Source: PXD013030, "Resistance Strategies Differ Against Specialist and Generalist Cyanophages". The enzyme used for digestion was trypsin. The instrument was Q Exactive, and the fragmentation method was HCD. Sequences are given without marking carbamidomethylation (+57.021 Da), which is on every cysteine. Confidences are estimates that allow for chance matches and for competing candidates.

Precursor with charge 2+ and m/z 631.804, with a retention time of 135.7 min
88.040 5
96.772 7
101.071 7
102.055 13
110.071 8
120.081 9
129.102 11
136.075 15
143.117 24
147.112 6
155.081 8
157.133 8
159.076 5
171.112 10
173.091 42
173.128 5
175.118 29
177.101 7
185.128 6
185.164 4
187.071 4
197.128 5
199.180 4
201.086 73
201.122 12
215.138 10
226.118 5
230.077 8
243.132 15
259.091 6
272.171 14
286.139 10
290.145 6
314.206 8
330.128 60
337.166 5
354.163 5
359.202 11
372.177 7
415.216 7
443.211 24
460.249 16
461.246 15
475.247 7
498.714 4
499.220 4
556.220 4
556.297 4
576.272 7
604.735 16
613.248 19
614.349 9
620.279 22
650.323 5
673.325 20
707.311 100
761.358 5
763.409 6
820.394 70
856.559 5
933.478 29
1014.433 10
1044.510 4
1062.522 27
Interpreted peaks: 175.12 = y1 +R; 290.15 = y2 +D; 460.25 = y4 +GL; 620.28 = y5 +C; 707.31 = y6 +S; 354.16 = y6^2; 820.39 = y7 +L; 933.48 = y8 +L; 1062.52 = y9 +E; 201.09 = b2 +AE; 330.13 = b3 +E; 443.21 = b4 +L; 556.30 = b5 +L; 1044.51 = y9-18; 173.09 = a2; 415.22 = a4; 143.12 = int. GL-28; 171.11 = int. GL; 173.13 = int. LS-28; 201.12 = int. LS; 215.14 = int. EL-28; 243.13 = int. EL; 259.09 = int. EE; 286.14 = int. GLD; 314.21 = int. LLS; 372.18 = int. EEL; 88.04 = immonium D; 102.06 = immonium E
Likeliest peptide: AEELLSCGLDR
Match confidence: 0.99
Molecular formula: C51H87N15O20S; Calculated monoisotopic mass: 1261.5973 Da; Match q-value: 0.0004; Stretches of unproven order: A1-E2, G8-L9